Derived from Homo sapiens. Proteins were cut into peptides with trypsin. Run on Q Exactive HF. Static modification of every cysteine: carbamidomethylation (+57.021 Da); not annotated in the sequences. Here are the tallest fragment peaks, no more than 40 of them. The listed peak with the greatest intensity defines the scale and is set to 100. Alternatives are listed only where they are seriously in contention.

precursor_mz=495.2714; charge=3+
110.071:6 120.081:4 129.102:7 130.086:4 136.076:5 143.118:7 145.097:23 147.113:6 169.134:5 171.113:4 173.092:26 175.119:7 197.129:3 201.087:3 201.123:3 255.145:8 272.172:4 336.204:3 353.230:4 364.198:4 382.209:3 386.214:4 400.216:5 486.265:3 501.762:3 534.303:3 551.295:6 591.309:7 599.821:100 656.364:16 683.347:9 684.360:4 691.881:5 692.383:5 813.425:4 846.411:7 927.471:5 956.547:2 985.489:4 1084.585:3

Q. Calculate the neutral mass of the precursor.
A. 1482.792 Da = 3 × (m/z − 1.00728).

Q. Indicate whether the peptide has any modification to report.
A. Negative.

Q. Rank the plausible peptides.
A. TAIPVRYPAENPR
Estimated probability: 99%

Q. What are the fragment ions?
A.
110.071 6 ?
120.081 4 ?
129.102 7 ?
130.086 4 ?
136.076 5 Y immonium
143.118 7 ?
145.097 23 a_2
147.113 6 ?
169.134 5 internal PV-28
171.113 4 ?
173.092 26 b_2
175.119 7 y_1
197.129 3 internal PV
201.087 3 internal AE
201.123 3 ?
255.145 8 y_2-17
272.172 4 y_2
336.204 3 ?
353.230 4 internal PVR
364.198 4 ?
382.209 3 ?
386.214 4 y_3
400.216 5 y_10^3
486.265 3 ?
501.762 3 y_8^2
534.303 3 ?
551.295 6 y_9^2
591.309 7 y_10-17^2
599.821 100 y_10^2
656.364 16 y_11^2
683.347 9 y_6
684.360 4 ?
691.881 5 y_12^2
692.383 5 y_12^2+i
813.425 4 ?
846.411 7 y_7
927.471 5 ?
956.547 2 ?
985.489 4 y_8-17
1084.585 3 ?